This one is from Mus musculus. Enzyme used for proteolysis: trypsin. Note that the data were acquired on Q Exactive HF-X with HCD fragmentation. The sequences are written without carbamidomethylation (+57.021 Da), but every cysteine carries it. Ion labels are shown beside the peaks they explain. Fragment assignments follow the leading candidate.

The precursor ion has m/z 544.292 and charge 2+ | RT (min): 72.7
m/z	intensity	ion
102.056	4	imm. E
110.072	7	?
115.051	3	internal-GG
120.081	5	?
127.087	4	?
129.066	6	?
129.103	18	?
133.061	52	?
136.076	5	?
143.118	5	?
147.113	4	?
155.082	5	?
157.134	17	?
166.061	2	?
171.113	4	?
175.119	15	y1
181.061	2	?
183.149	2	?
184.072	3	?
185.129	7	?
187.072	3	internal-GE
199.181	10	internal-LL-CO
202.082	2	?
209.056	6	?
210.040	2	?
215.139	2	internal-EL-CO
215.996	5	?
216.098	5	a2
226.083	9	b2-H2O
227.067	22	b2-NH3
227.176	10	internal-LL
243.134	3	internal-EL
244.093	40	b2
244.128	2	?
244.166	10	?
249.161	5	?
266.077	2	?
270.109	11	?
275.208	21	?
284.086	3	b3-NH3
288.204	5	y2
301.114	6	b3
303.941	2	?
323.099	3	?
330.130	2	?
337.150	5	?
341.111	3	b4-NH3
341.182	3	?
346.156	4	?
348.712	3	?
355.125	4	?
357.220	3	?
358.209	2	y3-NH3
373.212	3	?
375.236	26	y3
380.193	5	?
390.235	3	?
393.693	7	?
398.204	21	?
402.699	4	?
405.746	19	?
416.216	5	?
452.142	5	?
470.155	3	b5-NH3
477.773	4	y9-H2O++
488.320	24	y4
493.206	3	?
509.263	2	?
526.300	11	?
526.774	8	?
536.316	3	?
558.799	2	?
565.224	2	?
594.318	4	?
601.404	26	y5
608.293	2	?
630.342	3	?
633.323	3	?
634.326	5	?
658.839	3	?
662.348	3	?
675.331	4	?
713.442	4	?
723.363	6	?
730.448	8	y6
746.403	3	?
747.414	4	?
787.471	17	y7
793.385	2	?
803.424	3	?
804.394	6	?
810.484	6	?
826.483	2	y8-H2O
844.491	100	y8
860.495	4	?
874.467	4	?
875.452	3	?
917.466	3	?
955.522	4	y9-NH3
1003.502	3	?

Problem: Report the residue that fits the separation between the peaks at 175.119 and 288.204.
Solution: gap=113.085; residue=leucine or isoleucine (L/I); residue mass=113.084

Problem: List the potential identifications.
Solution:
* DQGGELLSLR 99%
Another precursor seems to contribute: ALEEALEAKEELER (3+, m/z 543.95): b2 185.129, y5 675.331, y6 803.424, y7 874.467, y8 1003.502